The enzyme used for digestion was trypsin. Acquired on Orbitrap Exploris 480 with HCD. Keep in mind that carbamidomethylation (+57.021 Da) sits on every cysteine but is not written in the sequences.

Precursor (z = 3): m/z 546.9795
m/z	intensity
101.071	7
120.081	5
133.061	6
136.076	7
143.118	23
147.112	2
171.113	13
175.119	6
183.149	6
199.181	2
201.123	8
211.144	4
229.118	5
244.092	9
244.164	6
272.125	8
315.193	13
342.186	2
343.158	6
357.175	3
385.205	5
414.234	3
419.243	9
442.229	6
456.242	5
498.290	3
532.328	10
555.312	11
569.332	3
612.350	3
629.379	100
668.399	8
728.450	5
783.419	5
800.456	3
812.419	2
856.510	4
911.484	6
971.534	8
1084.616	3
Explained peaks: y1 +R at 175.119, y3 +ML at 419.243, y4 +L at 532.328, y5 +P at 629.379, y5(2+) at 315.193, y6 +V at 728.450, y7 +Q at 856.510, y8 +D at 971.534, y9 +I at 1084.616, b2 +AV at 171.113, b4 +GD at 343.158, b5 +V at 442.229, b6 +L at 555.312, b7 +I at 668.399, b8 +D at 783.419, b9 +Q at 911.484, y5-NH3 at 612.350, a2 at 143.118, a5 at 414.234, int PL-CO at 183.149, int ID-CO at 201.123, int PL at 211.144, int ID at 229.118, int DQ at 244.092, int VGD at 272.125, int PLM at 342.186, int IDQ at 357.175, int GDVL at 385.205, int IDQV at 456.242, imm. Q at 101.071
Sequence: AVGDVLIDQVPLMLR [confident, 99%]
Modified residues: none | Chemical formula: C73H127N19O21S | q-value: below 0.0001 | Observed mass: 1637.917 Da | Order not fixed by the main ion series: A1-V2, G3-D4, M13-L14